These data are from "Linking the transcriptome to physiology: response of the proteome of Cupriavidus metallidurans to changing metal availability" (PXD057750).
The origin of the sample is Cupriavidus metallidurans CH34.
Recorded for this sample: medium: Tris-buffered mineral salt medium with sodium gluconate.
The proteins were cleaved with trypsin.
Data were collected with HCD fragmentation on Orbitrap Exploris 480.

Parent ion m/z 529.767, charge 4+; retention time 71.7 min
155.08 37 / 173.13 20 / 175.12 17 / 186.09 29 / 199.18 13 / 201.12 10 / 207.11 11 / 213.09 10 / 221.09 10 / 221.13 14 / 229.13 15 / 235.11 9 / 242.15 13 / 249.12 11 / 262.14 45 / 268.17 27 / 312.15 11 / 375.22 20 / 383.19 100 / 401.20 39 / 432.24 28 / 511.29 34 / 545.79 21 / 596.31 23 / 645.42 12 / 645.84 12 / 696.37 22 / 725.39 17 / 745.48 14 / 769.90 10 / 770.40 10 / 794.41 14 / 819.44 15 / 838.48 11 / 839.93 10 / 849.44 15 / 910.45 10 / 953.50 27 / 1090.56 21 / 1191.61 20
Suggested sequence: GAGAYGTFTVTHDITK(+57.02)YTR - fair, 70%
Ion assignments: 175.12 [y1] | 725.39 [y5] | 838.48 [y6] | 953.50 [y7] | 1090.56 [y8] | 545.79 [y8 2+] | 1191.61 [y9] | 596.31 [y9 2+] | 645.84 [y10 2+] | 696.37 [y11 2+] | 769.90 [y12 2+] | 186.09 [b3] | 839.93 [y14-H2O 2+] | 770.40 [y12 2+ M+1]